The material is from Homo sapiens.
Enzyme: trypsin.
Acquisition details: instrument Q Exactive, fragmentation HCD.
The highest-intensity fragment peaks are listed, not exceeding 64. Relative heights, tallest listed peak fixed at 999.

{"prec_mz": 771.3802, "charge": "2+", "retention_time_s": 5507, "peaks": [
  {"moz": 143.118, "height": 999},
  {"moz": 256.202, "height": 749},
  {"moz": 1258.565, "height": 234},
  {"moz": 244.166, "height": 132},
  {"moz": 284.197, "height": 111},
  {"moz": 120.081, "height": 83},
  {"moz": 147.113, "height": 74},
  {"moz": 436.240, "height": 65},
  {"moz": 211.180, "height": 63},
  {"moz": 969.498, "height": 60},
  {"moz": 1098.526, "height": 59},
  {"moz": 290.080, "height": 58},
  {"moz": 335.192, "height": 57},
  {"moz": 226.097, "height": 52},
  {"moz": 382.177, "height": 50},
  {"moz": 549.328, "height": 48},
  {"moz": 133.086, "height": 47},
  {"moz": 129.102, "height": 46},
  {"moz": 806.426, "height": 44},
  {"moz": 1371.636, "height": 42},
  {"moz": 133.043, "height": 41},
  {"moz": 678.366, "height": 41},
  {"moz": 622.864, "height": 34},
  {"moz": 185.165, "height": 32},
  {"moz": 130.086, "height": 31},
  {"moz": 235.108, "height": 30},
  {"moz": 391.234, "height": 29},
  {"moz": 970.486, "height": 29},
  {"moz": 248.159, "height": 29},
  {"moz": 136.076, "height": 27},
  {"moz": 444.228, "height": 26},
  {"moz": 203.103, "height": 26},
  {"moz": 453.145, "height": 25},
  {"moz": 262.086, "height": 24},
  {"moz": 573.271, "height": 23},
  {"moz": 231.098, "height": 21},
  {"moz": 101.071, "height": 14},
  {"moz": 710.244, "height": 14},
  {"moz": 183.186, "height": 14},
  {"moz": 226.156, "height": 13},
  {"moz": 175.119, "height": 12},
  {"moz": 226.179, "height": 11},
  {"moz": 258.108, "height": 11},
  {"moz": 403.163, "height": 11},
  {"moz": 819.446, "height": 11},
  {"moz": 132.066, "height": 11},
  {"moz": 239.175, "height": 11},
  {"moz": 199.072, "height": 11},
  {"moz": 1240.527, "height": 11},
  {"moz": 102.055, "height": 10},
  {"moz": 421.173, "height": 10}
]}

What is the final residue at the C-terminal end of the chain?
Lysine, K.

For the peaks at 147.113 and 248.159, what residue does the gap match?
Gap: 101.046 | Match: threonine (T) | Residue mass: 101.048

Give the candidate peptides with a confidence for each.
(cam)-LLC(cam)EYQELTSTK
How sure: highly likely

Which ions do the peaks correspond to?
101.071 [Q immonium] | 102.055 [E immonium] | 129.102 [y1-H2O] | 130.086 [y1-NH3] | 133.043 [C(cam) immonium] | 136.076 [Y immonium] | 143.118 [a1] | 147.113 [y1] | 248.159 [y2] | 256.202 [a2] | 258.108 [internal QE] | 262.086 [internal C(cam)E-CO] | 284.197 [b2] | 290.080 [internal C(cam)E] | 335.192 [y3] | 403.163 [internal LC(cam)E] | 421.173 [internal EYQ] | 436.240 [y4] | 444.228 [b3] | 453.145 [internal C(cam)EY] | 549.328 [y5] | 573.271 [b4] | 678.366 [y6] | 806.426 [y7] | 969.498 [y8] | 1098.526 [y9] | 1258.565 [y10] | 1371.636 [y11]